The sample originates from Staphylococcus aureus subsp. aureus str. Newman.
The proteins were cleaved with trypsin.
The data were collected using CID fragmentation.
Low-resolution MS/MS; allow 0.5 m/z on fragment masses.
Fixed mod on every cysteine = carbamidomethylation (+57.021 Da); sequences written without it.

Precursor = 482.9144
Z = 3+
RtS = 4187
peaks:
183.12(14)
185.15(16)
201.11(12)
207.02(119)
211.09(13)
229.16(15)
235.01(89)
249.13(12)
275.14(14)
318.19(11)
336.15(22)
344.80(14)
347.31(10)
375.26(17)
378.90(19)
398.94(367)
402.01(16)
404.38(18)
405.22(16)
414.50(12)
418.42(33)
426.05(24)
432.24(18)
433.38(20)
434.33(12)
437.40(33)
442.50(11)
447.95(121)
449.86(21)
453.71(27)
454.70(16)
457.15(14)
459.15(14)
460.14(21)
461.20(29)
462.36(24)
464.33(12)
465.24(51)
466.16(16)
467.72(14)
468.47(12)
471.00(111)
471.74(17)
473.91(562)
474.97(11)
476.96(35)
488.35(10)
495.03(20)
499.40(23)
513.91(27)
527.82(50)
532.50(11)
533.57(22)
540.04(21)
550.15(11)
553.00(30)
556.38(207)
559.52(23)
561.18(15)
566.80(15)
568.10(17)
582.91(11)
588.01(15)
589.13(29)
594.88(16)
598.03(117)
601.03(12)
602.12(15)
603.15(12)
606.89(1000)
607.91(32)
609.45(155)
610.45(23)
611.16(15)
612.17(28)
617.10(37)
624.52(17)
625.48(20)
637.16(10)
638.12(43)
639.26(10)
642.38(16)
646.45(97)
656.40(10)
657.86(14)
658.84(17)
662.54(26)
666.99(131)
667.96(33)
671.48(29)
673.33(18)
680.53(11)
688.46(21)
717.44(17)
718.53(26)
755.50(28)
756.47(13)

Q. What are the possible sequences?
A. SFTGGVAAMHLGYK[Label:13C(6)15N(2)]
Probability correct: 99%
Could also be: none close

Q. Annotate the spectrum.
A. 449.86 y8^2, 499.40 y9^2, 606.89 y12^2, 235.01 b2, 336.15 b3, 598.03 y12-H2O^2, 207.02 a2, 556.38 y11^2 or b12-H2O^2